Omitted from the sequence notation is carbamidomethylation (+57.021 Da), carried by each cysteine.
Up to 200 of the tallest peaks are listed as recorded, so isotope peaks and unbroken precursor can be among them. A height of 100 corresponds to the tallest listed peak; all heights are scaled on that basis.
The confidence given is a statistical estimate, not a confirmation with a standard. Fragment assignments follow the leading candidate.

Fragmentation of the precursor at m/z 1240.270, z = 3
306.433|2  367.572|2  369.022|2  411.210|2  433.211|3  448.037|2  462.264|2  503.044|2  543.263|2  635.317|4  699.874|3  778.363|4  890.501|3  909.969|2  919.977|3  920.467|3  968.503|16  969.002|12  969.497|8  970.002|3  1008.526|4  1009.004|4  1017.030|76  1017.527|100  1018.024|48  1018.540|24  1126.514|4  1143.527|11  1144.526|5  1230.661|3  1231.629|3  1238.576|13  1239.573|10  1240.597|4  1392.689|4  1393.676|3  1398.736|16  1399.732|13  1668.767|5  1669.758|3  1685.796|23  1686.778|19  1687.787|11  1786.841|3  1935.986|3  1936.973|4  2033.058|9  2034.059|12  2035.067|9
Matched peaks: y4 (462.264), PPPNQT internal (635.317), y13^2 (699.874), b15^2 (778.363), y8 (890.501), y17^2 (919.977), y18^2 (968.503), y18^2 iso1 (969.002), y18^2 iso2 (969.497), y18^2 iso3 (970.002), y19-NH3^2 (1008.526), y19^2 (1017.030), y19^2 iso1 (1017.527), y19^2 iso2 (1018.024), b11-NH3 (1126.514), b11 (1143.527), b11 iso1 (1144.526), y11 (1230.661), y23-NH3^2 (1231.629), y13 (1398.736), y13 iso1 (1399.732), b16-H2O (1668.767), b16-H2O iso1 (1669.758), b16 (1686.778), b16 iso1 (1687.787), y18 (1935.986), y18 iso1 (1936.973), y19 (2033.058), y19 iso1 (2034.059), y19 iso2 (2035.067)
Peptide call: GTAAENKENLDPSN[Deamidated]LMPPPNQTPAPDQPFALSTVR - likely

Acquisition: This one is from Homo sapiens. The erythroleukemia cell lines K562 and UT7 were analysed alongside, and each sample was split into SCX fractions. The sample: strain: UT-7; material: cultured cells; fraction: SCX fraction 2; method: Q Exactive, label-free. Digestion protease: trypsin. These are HCD spectra.